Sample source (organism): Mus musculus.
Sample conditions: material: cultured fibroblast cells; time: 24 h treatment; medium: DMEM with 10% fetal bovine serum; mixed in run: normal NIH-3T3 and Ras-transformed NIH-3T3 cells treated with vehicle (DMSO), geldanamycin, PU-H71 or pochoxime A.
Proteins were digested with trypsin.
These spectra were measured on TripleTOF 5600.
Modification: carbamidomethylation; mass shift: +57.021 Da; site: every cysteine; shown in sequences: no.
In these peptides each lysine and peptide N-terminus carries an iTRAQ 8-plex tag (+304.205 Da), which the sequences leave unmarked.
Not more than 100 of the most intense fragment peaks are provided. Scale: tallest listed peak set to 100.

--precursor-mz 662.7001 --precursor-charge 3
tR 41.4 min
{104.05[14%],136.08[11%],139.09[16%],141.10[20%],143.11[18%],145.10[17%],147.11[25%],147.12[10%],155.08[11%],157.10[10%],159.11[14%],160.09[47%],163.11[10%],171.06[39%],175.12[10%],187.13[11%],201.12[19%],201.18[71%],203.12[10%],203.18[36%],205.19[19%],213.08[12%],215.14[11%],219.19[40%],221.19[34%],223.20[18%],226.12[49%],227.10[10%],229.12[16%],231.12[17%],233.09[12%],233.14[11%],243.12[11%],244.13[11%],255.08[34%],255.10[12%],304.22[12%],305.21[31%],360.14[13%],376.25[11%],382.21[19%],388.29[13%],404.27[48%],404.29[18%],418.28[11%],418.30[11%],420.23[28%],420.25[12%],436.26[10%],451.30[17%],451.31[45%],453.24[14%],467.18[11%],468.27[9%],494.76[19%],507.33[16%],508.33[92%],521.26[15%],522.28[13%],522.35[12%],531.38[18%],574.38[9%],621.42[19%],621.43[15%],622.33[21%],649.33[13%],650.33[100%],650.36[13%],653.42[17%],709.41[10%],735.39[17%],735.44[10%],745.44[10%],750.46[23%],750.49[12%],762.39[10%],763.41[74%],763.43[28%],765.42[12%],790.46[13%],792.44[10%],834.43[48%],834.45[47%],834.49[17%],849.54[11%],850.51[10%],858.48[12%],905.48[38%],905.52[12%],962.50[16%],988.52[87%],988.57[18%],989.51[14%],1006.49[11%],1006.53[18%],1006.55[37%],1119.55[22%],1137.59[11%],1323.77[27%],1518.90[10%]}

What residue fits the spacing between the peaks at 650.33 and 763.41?
Gap: 113.08 | Match: leucine or isoleucine (L/I) | Residue mass: 113.08

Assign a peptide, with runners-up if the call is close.
DTELAATMVELGK (prob. 0.99)

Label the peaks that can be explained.
451.31: y1
508.33: y2
621.42: y3
750.46: y4
849.54: y5
650.33: b3
763.41: b4
834.45: b5
905.48: b6
1006.53: b7
1137.59: b8
988.52: b7-H2O
1119.55: b8-H2O
622.33: a3
104.05: imm(M)
305.21: whole tag

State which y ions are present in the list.
y1, y2, y3, y4 and y5.